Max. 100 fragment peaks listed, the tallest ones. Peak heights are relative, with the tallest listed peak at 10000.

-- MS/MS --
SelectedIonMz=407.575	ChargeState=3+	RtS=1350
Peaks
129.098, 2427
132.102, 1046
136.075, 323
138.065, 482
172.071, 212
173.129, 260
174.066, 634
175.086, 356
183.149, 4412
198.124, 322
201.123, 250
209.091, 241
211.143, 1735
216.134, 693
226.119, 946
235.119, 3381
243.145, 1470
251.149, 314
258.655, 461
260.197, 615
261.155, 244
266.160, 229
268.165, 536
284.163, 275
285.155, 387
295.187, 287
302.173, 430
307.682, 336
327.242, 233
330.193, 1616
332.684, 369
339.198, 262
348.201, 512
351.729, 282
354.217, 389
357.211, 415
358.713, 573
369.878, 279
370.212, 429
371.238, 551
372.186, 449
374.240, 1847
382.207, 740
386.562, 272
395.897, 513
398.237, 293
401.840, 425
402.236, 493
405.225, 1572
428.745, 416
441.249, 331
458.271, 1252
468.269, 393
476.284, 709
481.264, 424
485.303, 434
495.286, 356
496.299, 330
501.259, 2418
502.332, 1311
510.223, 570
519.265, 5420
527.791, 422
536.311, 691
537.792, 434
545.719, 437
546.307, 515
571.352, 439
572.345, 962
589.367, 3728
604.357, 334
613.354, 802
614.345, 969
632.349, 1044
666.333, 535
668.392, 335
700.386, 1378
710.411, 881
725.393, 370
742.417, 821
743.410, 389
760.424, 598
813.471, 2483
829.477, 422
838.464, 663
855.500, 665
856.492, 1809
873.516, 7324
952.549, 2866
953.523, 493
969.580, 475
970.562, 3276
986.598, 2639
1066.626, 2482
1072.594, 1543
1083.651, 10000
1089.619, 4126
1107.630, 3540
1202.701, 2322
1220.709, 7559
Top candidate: HPIGNLSKNKL, probability 99%
Matched intensity: 68%
Bonds covered: 10 of 10
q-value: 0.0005
From protein: Mediator of RNA polymerase II transcription subunit 14 (MED14, O60244)
Position in protein: 528-538
Protein's organism: Homo sapiens
Marked peaks:
  132.102 y1
  172.071 int. GN
  173.129 int. LS-CO
  183.149 int. PI-CO
  198.124 int. SK-H2O
  201.123 int. LS
  211.143 int. PI
  216.134 int. SK
  235.119 b2
  243.145 int. KN
  260.197 y2
  268.165 int. PIG
  285.155 int. IGN
  295.187 y5^2
  330.193 b3-H2O
  348.201 b3
  351.729 y6^2
  357.211 y3-NH3
  371.238 int. KNK
  372.186 int. GNLS
  374.240 y3
  382.207 int. PIGN
  398.237 int. IGNL
  405.225 b4
  428.745 y8-NH3^2
  458.271 int. SKNK
  481.264 b9^2
  485.303 y4-NH3
  501.259 b5-H2O
  502.332 y4
  519.265 b5
  536.311 b10-H2O^2
  571.352 y5-H2O
  572.345 y5-NH3
  589.367 y5
  604.357 a6
  614.345 b6-H2O
  632.349 b6
  829.477 b8-H2O
  855.500 y8-H2O
  856.492 y8-NH3
  873.516 y8
  969.580 y9-NH3
  986.598 y9
  1066.626 y10-NH3
  1072.594 b10-NH3
  1083.651 y10
  1089.619 b10
  1220.709 prec

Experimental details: Biological source: Homo sapiens. Sample conditions: strain: C1R.B*07:02; material: B-lymphoblastoid cells; genotype: transfected with HLA-B*07:02; treatment: uninfected; extract: HLA class I peptides immunopurified with W6/32 antibody; fraction: pool 2. Measurement was carried out with no protease digestion. Note that the instrument was Q Exactive.